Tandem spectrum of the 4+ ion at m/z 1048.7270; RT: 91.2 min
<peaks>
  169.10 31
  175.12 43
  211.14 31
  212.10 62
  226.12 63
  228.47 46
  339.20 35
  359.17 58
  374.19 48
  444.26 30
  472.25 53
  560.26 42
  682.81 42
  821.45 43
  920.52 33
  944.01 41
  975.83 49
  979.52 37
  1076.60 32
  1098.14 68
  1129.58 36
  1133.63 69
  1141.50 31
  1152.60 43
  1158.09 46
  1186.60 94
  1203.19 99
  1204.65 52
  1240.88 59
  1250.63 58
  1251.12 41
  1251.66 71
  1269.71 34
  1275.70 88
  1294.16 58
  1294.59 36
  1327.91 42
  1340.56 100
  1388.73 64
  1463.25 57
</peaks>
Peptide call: LPNFLSVEPRPFDPQYYEDEFEDEEMLDEEGRTR
How sure: tentative, 60%
Neutral mass: 4190.879 Da
Peak assignments: 175.12 (y1), 211.14 (b2), 359.17 (PNF internal), 374.19 (y6++), 444.26 (a4), 472.25 (b4), 682.81 (y11++), 979.52 (b9-H2O), 1098.14 (y26+++), 1203.19 (y29+++), 1240.88 (y30+++), 1327.91 (y32+++), 1340.56 (y21++)

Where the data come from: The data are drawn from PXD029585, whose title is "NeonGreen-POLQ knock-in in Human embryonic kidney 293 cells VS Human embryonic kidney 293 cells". The origin of the sample is Homo sapiens. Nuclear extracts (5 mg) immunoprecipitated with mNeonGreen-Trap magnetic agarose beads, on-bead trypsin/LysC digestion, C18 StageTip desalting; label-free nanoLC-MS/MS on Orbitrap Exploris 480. The sample: strain: HEK-293T; material: nuclear extract; extract: mNeonGreen-Trap immunoprecipitation. Digested with trypsin. Note that the data were acquired on Orbitrap Exploris 480 with HCD fragmentation.